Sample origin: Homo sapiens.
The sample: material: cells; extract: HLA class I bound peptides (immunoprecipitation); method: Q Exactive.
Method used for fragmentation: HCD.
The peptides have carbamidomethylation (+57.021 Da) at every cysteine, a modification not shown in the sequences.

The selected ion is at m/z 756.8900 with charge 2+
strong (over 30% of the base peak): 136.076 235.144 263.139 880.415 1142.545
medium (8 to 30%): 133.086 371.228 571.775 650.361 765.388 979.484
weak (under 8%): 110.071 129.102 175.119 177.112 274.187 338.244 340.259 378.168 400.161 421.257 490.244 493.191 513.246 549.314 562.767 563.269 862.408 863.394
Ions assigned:
175.119	y1
274.187	y2
421.257	y3
549.314	y4
650.361	y5
765.388	y6
880.415	y7
979.484	y8
490.244	y8(2+)
1142.545	y9
571.775	y9(2+)
371.228	b4
862.408	y7-18
863.394	y7-17
562.767	y9-18(2+)
563.269	y9-17(2+)
235.144	internal-YV-28
263.139	internal-YV
378.168	internal-YVD
493.191	internal-YVDD
136.076	immonium Y
Matches:
1) ITVGYVDDTQFVR, fairly confident, 95%
Modifications: none | Molecular formula: C68H105N17O22 | Matched intensity: 91% | Bonds covered: 9 of 12